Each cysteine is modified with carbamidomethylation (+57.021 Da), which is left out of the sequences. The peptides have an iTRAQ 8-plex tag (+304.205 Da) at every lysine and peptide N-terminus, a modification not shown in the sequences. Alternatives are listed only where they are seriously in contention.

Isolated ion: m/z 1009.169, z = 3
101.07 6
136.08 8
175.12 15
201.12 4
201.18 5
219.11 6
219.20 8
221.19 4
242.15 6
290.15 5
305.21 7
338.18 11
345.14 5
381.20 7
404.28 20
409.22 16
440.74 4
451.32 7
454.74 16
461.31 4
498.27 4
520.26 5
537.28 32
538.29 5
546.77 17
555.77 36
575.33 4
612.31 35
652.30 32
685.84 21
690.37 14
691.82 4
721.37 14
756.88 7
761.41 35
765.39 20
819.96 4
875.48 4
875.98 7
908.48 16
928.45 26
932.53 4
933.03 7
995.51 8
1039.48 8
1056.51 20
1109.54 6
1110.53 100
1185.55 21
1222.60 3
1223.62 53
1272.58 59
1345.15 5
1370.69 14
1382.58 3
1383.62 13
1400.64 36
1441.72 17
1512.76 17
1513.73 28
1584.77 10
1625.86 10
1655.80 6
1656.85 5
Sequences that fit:
* VGNDAFSDLFAALQSEQYIDQAYR | 99%
Modifications: only the fixed ones | Molecular formula: C128[13C]7H201N34[15N]O44 | Share of listed intensity explained: 74% | Bond coverage: 22 of 23 | Neutral mass: 3024.485 Da | Order taken from the database: N3-D4
Peak identities: {"101.07": "Q immonium", "136.08": "Y immonium", "175.12": "y1", "219.11": "AF internal", "242.15": "LQ internal", "290.15": "FAA internal", "338.18": "y2", "345.14": "QSE internal", "404.28": "b1", "409.22": "y3", "461.31": "b2", "520.26": "y4-NH3", "537.28": "y4", "652.30": "y5", "690.37": "b4", "691.82": "y11-H2O++", "761.41": "b5", "765.39": "y6", "908.48": "b6", "928.45": "y7", "995.51": "b7", "1039.48": "y8-NH3", "1056.51": "y8", "1110.53": "b8", "1185.55": "y9", "1223.62": "b9", "1272.58": "y10", "1370.69": "b10", "1383.62": "y11-NH3", "1400.64": "y11", "1441.72": "b11", "1512.76": "b12", "1513.73": "y12", "1584.77": "y13", "1625.86": "b13", "1655.80": "y14"}

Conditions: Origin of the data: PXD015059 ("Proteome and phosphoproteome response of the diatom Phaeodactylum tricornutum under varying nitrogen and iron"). Species of origin: Phaeodactylum tricornutum. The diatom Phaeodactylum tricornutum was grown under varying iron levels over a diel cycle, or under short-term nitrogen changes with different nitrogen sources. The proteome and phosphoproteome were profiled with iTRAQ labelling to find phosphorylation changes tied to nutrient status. Sample conditions: material: cells. Peptides were generated by digestion with trypsin. The experiment used LTQ Orbitrap Velos as its mass spectrometer.